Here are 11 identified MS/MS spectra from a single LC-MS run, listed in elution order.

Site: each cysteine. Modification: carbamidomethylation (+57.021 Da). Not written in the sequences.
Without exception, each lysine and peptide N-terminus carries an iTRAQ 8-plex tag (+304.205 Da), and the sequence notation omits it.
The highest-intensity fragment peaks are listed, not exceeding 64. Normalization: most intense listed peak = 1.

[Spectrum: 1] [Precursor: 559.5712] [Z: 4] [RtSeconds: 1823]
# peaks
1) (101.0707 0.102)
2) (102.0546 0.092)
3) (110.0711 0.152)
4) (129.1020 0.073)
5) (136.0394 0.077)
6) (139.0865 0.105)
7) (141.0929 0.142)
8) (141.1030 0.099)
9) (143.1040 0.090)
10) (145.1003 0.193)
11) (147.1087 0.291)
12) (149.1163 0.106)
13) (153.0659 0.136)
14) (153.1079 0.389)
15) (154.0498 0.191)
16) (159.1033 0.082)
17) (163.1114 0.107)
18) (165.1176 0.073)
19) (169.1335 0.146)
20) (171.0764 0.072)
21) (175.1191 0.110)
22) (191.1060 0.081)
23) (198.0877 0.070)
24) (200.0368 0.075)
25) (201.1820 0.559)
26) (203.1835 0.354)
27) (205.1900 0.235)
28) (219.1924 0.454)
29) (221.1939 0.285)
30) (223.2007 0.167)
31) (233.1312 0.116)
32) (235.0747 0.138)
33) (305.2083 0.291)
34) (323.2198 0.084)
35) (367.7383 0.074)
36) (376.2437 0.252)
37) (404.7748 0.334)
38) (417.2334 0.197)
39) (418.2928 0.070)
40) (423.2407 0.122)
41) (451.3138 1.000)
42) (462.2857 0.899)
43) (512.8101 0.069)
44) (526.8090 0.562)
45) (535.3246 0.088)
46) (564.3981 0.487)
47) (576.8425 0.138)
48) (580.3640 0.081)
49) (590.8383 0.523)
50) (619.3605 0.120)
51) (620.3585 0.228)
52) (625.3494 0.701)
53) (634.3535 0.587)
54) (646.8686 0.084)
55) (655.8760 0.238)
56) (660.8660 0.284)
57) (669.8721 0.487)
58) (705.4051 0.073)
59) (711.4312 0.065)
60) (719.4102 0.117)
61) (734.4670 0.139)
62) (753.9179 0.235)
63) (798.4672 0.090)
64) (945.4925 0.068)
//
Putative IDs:
  AKDEQSAVSM[+15.9949]LK, probability 99%
Calculated mass: 2234.2708 Da | Precursor neutral mass: 2234.256 Da | Order not fixed by the main ion series: none
Peak annotations: 101.0707 -> Imm-Q, 102.0546 -> Imm-E, 235.0747 -> SM[+15.9949] internal, 305.2083 -> cleaved tag, 376.2437 -> b1, 404.7748 -> b2^2, 451.3138 -> y1, 462.2857 -> b3^2, 526.8090 -> b4^2, 564.3981 -> y2, 590.8383 -> b5^2, 625.3494 -> b6-18^2, 634.3535 -> b6^2, 660.8660 -> b7-18^2, 669.8721 -> b7^2, 711.4312 -> y3, 719.4102 -> b8^2, 734.4670 -> y4-64, 753.9179 -> b9-18^2, 798.4672 -> y4

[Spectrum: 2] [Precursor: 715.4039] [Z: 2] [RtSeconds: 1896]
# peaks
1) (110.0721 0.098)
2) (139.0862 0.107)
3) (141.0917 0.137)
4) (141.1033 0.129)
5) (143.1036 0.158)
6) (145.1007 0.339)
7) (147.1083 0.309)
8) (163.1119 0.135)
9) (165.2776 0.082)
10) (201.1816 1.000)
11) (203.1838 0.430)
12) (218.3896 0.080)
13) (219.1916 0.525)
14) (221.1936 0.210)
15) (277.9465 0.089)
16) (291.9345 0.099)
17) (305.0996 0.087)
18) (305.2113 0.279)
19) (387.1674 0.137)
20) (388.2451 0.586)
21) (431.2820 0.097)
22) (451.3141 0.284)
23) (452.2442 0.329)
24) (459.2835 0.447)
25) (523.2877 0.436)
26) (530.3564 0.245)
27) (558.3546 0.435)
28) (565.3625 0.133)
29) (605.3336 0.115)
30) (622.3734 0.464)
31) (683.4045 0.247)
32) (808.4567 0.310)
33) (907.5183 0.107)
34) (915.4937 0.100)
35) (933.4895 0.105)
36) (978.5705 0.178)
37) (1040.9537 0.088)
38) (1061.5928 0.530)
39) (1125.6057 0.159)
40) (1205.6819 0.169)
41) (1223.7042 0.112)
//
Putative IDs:
  M[+15.9949]AVWGNK, probability 99%
Calculated mass: 1428.8009 Da | Precursor neutral mass: 1428.793 Da | Order not fixed by the main ion series: none
Peak annotations: 305.2113 -> cleaved tag, 451.3141 -> y1, 452.2442 -> b1, 459.2835 -> b2-64, 523.2877 -> b2, 558.3546 -> b3-64, 565.3625 -> y2, 622.3734 -> y3, 683.4045 -> p-64^2, 808.4567 -> y4, 907.5183 -> y5, 915.4937 -> b6-64, 978.5705 -> y6

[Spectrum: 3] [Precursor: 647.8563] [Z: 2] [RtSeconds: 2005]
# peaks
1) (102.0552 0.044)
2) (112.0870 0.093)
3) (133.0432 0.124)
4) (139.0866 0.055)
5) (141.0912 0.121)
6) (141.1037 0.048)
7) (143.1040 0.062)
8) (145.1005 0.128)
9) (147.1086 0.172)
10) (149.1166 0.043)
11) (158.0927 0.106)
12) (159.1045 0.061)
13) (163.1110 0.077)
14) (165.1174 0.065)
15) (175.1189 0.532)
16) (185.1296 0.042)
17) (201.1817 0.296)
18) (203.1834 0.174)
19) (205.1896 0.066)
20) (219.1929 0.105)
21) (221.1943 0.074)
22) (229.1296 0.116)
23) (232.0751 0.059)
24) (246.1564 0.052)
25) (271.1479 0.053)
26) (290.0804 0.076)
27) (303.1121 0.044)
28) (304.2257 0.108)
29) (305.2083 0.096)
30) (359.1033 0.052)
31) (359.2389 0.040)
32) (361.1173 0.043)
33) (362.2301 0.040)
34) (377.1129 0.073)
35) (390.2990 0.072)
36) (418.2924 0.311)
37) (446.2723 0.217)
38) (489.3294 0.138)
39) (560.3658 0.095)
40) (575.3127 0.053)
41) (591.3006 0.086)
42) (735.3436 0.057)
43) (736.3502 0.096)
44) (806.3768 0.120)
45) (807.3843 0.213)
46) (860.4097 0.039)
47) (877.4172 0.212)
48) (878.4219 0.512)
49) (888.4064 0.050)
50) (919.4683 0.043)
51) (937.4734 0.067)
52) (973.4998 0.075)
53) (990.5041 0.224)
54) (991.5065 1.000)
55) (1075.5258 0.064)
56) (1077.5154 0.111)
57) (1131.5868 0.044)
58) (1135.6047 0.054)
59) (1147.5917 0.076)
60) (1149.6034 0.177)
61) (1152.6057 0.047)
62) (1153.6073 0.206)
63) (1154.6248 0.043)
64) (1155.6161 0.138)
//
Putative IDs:
  LAACESLAR, probability 99%
Calculated mass: 1293.7018 Da | Precursor neutral mass: 1293.698 Da | Order not fixed by the main ion series: none
Peak annotations: 102.0552 -> Imm-E, 112.0870 -> Imm-R-17, 133.0432 -> Imm-C(cam), 158.0927 -> y1-17, 175.1189 -> y1, 229.1296 -> y2-17, 246.1564 -> y2, 303.1121 -> AAC internal, 359.1033 -> CES-18 internal, 359.2389 -> y3, 361.1173 -> ACE internal, 377.1129 -> CES internal, 390.2990 -> a1, 418.2924 -> b1, 446.2723 -> y4, 489.3294 -> b2, 560.3658 -> b3, 575.3127 -> y5, 735.3436 -> y6, 806.3768 -> y7, 860.4097 -> y8-17, 877.4172 -> y8

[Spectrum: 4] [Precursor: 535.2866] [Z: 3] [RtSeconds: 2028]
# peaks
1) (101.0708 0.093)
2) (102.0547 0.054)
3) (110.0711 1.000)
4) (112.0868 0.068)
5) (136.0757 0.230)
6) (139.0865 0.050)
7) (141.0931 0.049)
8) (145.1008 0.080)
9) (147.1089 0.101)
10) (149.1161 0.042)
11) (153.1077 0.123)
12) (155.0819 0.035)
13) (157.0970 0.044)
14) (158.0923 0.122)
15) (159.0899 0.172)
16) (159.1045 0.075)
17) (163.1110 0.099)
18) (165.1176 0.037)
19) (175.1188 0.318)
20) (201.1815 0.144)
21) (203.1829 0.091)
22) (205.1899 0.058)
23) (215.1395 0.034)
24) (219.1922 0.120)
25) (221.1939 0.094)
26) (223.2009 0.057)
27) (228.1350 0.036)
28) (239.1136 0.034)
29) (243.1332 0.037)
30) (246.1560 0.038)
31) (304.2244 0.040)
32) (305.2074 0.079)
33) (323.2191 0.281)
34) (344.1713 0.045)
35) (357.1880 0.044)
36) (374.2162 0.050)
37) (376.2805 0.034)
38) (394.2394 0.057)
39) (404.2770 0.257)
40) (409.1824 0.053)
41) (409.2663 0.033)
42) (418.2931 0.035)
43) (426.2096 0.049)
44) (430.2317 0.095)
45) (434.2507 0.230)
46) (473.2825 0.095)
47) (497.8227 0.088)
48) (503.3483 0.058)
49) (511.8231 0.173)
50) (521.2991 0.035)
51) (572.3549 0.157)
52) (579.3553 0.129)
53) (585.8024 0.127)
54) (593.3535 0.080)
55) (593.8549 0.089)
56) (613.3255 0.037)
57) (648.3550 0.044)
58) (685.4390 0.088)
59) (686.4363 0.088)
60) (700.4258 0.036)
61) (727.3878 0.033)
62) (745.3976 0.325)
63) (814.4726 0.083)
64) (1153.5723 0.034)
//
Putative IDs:
  EPGRDPLSSWR, probability 90%
Calculated mass: 1602.8421 Da | Precursor neutral mass: 1602.838 Da | Order not fixed by the main ion series: P2-D5, P6-W10
Peak annotations: 102.0547 -> Imm-E, 112.0868 -> Imm-R-17, 158.0923 -> y1-17, 159.0899 -> Imm-W, 175.1188 -> y1, 344.1713 -> y2-17, 426.2096 -> PGRD internal, 430.2317 -> b5^2, 434.2507 -> b1, 585.8024 -> y10^2, 613.3255 -> b9-18^2, 727.3878 -> y6-18, 745.3976 -> y6, 1153.5723 -> y10-17

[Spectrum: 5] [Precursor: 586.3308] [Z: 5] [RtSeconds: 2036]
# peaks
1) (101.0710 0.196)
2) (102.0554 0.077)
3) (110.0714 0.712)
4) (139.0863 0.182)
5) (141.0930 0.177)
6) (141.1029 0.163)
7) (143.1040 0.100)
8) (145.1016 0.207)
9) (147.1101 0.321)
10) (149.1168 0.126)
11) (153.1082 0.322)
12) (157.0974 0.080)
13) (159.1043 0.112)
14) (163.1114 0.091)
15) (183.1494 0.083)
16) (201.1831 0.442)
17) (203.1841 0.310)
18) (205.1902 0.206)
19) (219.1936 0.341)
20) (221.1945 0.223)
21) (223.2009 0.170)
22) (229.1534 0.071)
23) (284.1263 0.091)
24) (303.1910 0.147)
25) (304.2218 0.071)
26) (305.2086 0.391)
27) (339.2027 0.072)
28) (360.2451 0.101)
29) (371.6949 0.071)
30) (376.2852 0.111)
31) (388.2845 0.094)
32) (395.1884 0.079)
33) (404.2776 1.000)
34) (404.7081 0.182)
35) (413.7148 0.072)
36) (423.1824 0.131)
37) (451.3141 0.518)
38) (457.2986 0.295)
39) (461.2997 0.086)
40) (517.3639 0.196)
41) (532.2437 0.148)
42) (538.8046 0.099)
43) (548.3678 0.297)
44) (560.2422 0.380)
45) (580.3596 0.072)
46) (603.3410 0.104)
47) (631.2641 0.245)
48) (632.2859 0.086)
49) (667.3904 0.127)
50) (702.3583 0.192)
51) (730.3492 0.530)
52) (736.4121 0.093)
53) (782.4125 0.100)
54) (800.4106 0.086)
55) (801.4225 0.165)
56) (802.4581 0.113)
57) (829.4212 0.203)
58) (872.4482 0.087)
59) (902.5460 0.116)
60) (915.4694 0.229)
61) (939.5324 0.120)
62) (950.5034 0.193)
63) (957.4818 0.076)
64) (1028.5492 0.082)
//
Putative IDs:
  VLPGMHHPIQMKPADSEK, probability 99%
Calculated mass: 2926.6289 Da | Precursor neutral mass: 2926.618 Da | Order not fixed by the main ion series: P3-H6, P8-K12, P13-A14
Peak annotations: 101.0710 -> Imm-Q, 102.0554 -> Imm-E, 110.0714 -> Imm-H, 305.2086 -> cleaved tag, 339.2027 -> PIQ internal, 376.2852 -> a1, 404.2776 -> b1, 451.3141 -> y1, 517.3639 -> b2, 538.8046 -> b7^2, 580.3596 -> y2, 667.3904 -> y3, 782.4125 -> y4, 939.5324 -> b6, 950.5034 -> y6

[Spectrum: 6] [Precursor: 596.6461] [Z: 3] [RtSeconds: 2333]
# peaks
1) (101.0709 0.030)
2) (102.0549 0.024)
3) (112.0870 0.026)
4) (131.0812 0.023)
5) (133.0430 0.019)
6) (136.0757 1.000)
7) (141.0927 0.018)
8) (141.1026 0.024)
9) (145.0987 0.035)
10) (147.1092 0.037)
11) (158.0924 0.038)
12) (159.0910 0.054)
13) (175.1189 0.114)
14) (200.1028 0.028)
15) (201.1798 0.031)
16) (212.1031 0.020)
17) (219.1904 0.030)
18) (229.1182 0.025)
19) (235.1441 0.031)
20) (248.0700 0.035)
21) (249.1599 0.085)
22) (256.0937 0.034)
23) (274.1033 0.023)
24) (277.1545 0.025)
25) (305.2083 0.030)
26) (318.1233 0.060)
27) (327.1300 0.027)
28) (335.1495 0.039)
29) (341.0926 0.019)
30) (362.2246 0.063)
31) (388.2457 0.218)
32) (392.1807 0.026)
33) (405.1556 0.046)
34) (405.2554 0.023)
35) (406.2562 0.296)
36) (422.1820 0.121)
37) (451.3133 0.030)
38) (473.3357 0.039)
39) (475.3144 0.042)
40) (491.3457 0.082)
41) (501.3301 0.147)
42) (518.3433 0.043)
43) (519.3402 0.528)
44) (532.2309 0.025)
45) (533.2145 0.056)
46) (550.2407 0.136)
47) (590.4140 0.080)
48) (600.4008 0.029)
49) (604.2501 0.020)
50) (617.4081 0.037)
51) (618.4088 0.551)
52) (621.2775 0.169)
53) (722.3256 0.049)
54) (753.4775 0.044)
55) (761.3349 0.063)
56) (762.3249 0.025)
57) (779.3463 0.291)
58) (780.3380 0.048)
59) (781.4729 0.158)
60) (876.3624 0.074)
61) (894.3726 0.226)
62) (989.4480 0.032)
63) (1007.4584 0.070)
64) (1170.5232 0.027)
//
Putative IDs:
  TIVYLDGTAQSCR, probability 99%
Calculated mass: 1786.9190 Da | Precursor neutral mass: 1786.916 Da | Order not fixed by the main ion series: none
Peak annotations: 101.0709 -> Imm-Q, 112.0870 -> Imm-R-17, 133.0430 -> Imm-C(cam), 136.0757 -> Imm-Y, 158.0924 -> y1-17, 175.1189 -> y1, 200.1028 -> AQ internal, 229.1182 -> LD internal, 248.0700 -> SC internal, 249.1599 -> YL-28 internal, 256.0937 -> DGT-18 internal, 274.1033 -> DGT internal, 277.1545 -> YL internal, 318.1233 -> y2-17, 335.1495 -> y2, 392.1807 -> YLD internal, 405.1556 -> y3-17, 406.2562 -> b1, 422.1820 -> y3, 491.3457 -> a2, 501.3301 -> b2-18, 519.3402 -> b2, 532.2309 -> y4-18, 533.2145 -> y4-17, 550.2407 -> y4, 590.4140 -> a3, 600.4008 -> b3-18, 604.2501 -> y5-17, 618.4088 -> b3, 621.2775 -> y5, 722.3256 -> y6, 753.4775 -> a4, 761.3349 -> y7-18, 762.3249 -> y7-17, 779.3463 -> y7, 781.4729 -> b4, 876.3624 -> y8-18, 894.3726 -> y8, 989.4480 -> y9-18, 1007.4584 -> y9, 1170.5232 -> y10

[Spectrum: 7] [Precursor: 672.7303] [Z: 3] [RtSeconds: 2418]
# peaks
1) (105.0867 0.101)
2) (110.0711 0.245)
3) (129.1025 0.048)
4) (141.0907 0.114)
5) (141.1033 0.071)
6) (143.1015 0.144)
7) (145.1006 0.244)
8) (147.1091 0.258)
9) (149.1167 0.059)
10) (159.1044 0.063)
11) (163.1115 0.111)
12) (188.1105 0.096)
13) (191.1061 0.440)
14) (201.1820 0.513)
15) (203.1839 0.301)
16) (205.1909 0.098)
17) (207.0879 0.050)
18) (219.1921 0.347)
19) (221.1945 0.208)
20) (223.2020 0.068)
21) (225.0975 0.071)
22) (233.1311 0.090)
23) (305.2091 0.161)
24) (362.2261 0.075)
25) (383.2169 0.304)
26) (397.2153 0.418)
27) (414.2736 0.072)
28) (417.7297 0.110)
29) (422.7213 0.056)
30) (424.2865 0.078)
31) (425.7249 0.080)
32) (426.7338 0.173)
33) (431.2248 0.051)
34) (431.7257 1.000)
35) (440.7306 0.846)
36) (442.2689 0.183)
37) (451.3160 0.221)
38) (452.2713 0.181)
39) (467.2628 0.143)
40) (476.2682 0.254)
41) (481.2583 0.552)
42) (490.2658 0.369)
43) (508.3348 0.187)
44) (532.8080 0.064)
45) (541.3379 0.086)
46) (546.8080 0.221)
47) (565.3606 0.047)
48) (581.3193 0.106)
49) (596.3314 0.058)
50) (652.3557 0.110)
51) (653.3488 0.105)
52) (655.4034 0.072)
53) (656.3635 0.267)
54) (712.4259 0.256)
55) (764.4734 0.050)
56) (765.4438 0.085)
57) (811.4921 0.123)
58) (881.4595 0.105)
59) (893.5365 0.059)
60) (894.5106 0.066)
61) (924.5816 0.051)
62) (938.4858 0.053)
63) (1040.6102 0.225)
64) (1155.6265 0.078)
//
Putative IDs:
  HVDHSVLLVGFGK, probability 99%
Calculated mass: 2015.1778 Da | Precursor neutral mass: 2015.169 Da | Order not fixed by the main ion series: none
Peak annotations: 110.0711 -> Imm-H, 207.0879 -> HS-18 internal, 225.0975 -> HS internal, 305.2091 -> cleaved tag, 397.2153 -> b4^2, 414.2736 -> a1, 431.7257 -> b5-18^2, 440.7306 -> b5^2, 442.2689 -> b1, 451.3160 -> y1, 481.2583 -> b6-18^2, 490.2658 -> b6^2, 508.3348 -> y2, 541.3379 -> b2, 546.8080 -> b7^2, 655.4034 -> y3, 656.3635 -> b3, 712.4259 -> y4, 811.4921 -> y5, 924.5816 -> y6

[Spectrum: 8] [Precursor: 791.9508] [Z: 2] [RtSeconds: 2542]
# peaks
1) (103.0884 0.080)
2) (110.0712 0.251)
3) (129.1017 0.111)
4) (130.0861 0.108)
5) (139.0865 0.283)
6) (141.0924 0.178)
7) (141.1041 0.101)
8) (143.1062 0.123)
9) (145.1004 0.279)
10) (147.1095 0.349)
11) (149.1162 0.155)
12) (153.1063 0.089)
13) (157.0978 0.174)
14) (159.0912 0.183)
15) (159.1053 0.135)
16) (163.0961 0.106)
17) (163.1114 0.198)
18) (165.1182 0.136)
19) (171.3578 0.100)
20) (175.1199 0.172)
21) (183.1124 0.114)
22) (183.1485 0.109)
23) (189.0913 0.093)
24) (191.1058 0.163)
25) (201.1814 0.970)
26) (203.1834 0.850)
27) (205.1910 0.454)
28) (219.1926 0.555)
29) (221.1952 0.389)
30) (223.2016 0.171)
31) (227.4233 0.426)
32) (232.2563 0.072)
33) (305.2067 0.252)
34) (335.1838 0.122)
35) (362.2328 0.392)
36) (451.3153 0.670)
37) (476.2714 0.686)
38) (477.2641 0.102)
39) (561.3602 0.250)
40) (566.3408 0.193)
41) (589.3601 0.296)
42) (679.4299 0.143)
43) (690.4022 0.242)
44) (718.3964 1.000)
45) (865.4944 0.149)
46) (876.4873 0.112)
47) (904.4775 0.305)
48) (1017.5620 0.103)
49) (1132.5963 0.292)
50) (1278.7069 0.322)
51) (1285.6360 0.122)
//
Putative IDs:
  GNLEWLDK, probability 99%
Calculated mass: 1581.8976 Da | Precursor neutral mass: 1581.887 Da | Order not fixed by the main ion series: none
Peak annotations: 159.0912 -> Imm-W, 362.2328 -> b1, 451.3153 -> y1, 476.2714 -> b2, 561.3602 -> a3, 566.3408 -> y2, 589.3601 -> b3, 679.4299 -> y3, 690.4022 -> a4, 718.3964 -> b4, 865.4944 -> y4, 876.4873 -> a5, 904.4775 -> b5, 1017.5620 -> b6, 1132.5963 -> b7

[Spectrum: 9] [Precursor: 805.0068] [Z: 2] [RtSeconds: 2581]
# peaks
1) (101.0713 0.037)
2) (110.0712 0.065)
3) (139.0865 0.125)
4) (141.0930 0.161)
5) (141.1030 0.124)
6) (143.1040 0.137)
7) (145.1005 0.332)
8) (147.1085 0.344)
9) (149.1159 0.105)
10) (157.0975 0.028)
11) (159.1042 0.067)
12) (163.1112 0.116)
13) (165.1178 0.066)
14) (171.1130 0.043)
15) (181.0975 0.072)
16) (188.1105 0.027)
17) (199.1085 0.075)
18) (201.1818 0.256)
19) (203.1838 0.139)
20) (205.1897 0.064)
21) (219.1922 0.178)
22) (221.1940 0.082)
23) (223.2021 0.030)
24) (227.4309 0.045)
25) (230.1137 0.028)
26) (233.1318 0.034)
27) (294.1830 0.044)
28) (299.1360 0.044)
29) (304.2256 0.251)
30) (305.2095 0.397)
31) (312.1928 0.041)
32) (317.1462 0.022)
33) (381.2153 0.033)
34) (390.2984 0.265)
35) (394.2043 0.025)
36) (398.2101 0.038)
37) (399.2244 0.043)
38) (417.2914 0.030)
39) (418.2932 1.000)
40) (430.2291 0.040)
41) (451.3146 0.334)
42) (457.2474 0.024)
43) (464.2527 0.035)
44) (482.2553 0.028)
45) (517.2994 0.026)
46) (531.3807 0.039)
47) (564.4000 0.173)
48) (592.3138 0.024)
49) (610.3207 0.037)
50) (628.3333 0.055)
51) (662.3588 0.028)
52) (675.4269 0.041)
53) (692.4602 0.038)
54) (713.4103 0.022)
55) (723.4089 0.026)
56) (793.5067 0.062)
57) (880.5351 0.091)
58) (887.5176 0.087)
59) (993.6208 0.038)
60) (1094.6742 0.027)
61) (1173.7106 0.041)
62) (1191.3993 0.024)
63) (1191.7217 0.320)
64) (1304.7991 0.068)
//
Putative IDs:
  IPTISTQLK, probability 99%
Calculated mass: 1608.0072 Da | Precursor neutral mass: 1607.999 Da | Order not fixed by the main ion series: none
Peak annotations: 101.0713 -> Imm-Q, 299.1360 -> STQ-18 internal, 305.2095 -> cleaved tag, 312.1928 -> PTI internal, 317.1462 -> STQ internal, 390.2984 -> a1, 399.2244 -> PTIS internal, 418.2932 -> b1, 430.2291 -> ISTQ internal, 451.3146 -> y1, 564.4000 -> y2, 675.4269 -> y3-17, 692.4602 -> y3, 793.5067 -> y4, 880.5351 -> y5, 993.6208 -> y6, 1094.6742 -> y7, 1173.7106 -> y8-18, 1191.7217 -> y8

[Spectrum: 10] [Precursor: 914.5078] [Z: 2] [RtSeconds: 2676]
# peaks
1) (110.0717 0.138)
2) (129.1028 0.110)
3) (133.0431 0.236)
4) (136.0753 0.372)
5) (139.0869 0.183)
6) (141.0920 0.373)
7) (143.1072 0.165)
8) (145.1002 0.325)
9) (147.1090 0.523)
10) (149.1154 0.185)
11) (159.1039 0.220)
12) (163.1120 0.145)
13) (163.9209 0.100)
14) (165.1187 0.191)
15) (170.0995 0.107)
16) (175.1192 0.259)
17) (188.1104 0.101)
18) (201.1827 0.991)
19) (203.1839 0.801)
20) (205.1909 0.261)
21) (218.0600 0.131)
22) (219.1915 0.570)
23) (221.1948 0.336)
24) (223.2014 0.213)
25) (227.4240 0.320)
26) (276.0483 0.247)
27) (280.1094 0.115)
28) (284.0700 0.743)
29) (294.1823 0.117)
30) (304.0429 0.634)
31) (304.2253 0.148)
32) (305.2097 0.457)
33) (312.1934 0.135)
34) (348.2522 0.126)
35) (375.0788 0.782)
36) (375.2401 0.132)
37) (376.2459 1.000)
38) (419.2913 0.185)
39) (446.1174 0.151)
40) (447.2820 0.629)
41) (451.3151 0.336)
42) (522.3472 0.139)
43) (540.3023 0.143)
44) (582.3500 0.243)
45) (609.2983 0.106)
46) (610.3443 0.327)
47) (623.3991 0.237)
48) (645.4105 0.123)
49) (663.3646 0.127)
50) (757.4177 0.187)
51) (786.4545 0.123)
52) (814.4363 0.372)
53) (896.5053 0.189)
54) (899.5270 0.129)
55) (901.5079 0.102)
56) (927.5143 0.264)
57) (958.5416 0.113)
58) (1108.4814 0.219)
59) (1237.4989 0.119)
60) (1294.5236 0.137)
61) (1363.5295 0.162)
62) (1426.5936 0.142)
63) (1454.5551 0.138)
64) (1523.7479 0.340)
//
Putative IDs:
  AAYFGIYDTAK, probability 99%
Calculated mass: 1827.0028 Da | Precursor neutral mass: 1827.001 Da | Order not fixed by the main ion series: Y7-D8
Peak annotations: 136.0753 -> Imm-Y, 305.2097 -> cleaved tag, 348.2522 -> a1, 376.2459 -> b1, 419.2913 -> a2, 447.2820 -> b2, 451.3151 -> y1, 522.3472 -> y2, 582.3500 -> a3, 610.3443 -> b3, 623.3991 -> y3, 757.4177 -> b4, 814.4363 -> b5, 899.5270 -> a6, 927.5143 -> b6

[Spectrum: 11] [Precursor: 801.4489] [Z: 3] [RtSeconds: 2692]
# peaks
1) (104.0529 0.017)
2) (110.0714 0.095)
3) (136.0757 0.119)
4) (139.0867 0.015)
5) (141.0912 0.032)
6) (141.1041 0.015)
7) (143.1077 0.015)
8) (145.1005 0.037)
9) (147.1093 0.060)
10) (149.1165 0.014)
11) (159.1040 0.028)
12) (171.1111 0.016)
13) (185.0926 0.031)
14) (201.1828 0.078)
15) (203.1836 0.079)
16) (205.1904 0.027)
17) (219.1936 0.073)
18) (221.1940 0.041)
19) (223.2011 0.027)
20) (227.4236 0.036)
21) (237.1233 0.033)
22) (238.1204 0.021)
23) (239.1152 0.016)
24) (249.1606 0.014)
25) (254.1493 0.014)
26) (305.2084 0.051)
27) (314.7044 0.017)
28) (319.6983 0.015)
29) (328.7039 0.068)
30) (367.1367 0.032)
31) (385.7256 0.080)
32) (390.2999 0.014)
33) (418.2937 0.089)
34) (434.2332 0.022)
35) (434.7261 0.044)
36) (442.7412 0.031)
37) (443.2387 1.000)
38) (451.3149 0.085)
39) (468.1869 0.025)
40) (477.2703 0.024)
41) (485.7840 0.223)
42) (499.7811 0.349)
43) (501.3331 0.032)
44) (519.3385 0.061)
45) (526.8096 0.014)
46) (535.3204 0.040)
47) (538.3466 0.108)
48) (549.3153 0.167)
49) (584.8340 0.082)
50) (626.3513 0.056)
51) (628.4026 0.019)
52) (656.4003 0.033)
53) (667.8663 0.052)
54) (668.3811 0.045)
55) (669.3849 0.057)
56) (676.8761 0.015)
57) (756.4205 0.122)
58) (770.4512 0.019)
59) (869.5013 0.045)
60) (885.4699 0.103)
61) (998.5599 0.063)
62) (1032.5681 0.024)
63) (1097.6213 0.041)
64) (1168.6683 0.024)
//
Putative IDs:
  LTHNDIVATTYLSMSK, probability 90%
Calculated mass: 2401.3137 Da | Precursor neutral mass: 2401.325 Da | Order not fixed by the main ion series: none
Peak annotations: 104.0529 -> Imm-M, 110.0714 -> Imm-H, 136.0757 -> Imm-Y, 171.1111 -> VA internal, 239.1152 -> TH internal, 319.6983 -> b3-18^2, 328.7039 -> b3^2, 367.1367 -> HND internal, 385.7256 -> b4^2, 390.2999 -> a1, 418.2937 -> b1, 434.2332 -> b5-18^2, 434.7261 -> b5-17^2, 443.2387 -> b5^2, 451.3149 -> y1, 499.7811 -> b6^2, 501.3331 -> b2-18, 519.3385 -> b2, 538.3466 -> y2, 549.3153 -> b7^2, 584.8340 -> b8^2, 626.3513 -> b9-18^2, 628.4026 -> a3, 656.4003 -> b3, 669.3849 -> y3, 676.8761 -> b10-18^2, 756.4205 -> y4, 770.4512 -> b4, 869.5013 -> y5, 885.4699 -> b5, 998.5599 -> b6, 1032.5681 -> y6, 1097.6213 -> b7, 1168.6683 -> b8

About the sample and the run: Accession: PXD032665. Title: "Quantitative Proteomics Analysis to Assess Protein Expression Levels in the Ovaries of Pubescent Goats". The sample material stems from Capra hircus. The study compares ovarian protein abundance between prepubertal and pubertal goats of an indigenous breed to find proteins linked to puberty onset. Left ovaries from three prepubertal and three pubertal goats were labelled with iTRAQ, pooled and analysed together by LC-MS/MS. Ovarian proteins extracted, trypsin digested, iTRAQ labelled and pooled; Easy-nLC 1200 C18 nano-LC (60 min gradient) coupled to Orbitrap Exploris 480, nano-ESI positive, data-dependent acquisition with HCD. Experimental condition: strain: Anhui white goat; material: ovary; itraq mix: prepubertal and pubertal ovaries. Digestion protease: trypsin.